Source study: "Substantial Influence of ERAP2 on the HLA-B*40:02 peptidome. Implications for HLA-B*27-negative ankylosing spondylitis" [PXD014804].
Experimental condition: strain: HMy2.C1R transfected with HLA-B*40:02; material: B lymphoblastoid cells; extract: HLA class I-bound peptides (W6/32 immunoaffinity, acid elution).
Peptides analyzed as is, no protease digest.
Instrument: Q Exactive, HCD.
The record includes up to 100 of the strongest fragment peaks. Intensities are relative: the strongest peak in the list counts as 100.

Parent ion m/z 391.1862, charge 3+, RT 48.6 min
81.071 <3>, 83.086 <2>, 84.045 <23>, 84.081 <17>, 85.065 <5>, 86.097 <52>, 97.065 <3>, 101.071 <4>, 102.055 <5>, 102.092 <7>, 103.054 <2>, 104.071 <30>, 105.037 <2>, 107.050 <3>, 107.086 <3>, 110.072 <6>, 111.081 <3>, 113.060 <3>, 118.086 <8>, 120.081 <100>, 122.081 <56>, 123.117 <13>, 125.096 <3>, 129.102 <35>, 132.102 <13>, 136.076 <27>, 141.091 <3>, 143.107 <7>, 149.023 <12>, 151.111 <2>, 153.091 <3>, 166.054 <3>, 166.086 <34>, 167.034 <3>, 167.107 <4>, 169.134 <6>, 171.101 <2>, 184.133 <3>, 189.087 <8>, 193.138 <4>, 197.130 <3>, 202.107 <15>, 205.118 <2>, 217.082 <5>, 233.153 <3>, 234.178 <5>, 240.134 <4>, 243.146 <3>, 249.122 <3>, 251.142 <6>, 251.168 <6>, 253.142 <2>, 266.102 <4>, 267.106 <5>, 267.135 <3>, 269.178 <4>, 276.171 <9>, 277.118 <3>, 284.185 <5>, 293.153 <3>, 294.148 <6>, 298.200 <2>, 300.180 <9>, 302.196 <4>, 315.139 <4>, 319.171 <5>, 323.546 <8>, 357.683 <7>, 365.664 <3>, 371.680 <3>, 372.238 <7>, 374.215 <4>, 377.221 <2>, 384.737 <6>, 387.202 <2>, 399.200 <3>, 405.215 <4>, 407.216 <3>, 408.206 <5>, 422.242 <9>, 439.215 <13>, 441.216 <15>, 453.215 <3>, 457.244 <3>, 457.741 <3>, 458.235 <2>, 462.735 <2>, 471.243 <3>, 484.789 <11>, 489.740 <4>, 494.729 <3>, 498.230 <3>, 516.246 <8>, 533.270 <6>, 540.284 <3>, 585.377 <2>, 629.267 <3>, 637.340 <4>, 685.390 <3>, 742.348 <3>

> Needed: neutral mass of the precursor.
1170.537 Da, the result of (m/z minus 1.00728) times 3.

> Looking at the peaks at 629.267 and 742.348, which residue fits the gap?
Peak-to-peak difference 113.081; matches leucine or isoleucine (L/I), residue mass 113.084.

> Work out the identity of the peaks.
166.086 y1
267.135 y2
217.082 b2
629.267 b5
315.139 b5^2
742.348 b6
371.680 b6^2
453.215 b7^2
249.122 y2-18
494.729 b8-18^2
189.087 a2
84.045 E-18 immonium
84.081 K-17 immonium
86.097 L/I immonium
102.055 E immonium
110.072 H immonium
120.081 F immonium
136.076 Y immonium

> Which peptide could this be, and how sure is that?
1. SEKHM[Oxidation]IYTF | almost certain

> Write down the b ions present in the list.
b2, b5, b6 and b7.